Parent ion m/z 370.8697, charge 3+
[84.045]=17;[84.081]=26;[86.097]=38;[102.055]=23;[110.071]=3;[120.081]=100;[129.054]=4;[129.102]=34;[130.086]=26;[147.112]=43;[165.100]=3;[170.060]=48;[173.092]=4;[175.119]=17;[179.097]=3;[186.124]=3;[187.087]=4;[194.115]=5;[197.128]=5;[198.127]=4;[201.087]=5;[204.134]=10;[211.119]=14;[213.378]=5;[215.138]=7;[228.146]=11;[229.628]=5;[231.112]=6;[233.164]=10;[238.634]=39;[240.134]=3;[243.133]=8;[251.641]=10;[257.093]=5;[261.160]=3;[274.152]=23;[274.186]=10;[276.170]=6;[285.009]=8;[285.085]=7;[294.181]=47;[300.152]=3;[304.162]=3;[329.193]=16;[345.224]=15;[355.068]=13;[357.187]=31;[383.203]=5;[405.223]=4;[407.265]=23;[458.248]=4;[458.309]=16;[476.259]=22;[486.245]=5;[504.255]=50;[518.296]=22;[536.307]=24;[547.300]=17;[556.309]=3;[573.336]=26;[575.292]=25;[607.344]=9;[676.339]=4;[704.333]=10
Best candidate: AREFAELFK
Estimated probability: 0.99
Calculated monoisotopic mass: 1109.5869 Da | Precursor mass error: +0.3 ppm | Intensity explained: 69% | Precursor neutral mass: 1109.587 Da
Explained peaks: E-H2O immonium at 84.045, K-NH3 immonium at 84.081, L/I immonium at 86.097, E immonium at 102.055, F immonium at 120.081, y1-H2O at 129.102, y1-NH3 at 130.086, y1 at 147.112, internal AE-CO at 173.092, b3++ at 179.097, internal AE at 201.087, y3++ at 204.134, b2-NH3 at 211.119, internal EL-CO at 215.138, b2 at 228.146, internal LF-CO at 233.164, internal EL at 243.133, internal LF at 261.160, y2-H2O at 276.170, y2 at 294.181, a3 at 329.193, b3 at 357.187, y3 at 407.265, a4 at 476.259, b4-H2O at 486.245, b4 at 504.255, y4-H2O at 518.296, y4 at 536.307, a5 at 547.300, b5 at 575.292, y5 at 607.344, a6 at 676.339, b6 at 704.333

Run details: Sample: Maribacter sp. MAR_2009_72. Cells pelleted, bead-beating lysis, short SDS-PAGE run, in-gel trypsin digestion, C18 desalting; EASY-nLC 1200 with self-packed C18 column, 85 min gradient, Q Exactive HF data-dependent top 15 acquisition, label-free quantification. Sample details: strain: MAR_2009_72 (DSM 29384); material: cells; medium: HaHa_100V with 0.3 g/L casamino acids; treatment: galactose; dose: 2 g/L; time: harvest at OD600 0.25. The proteins had been digested by trypsin. Instrument: Q Exactive HF (fragmentation by HCD).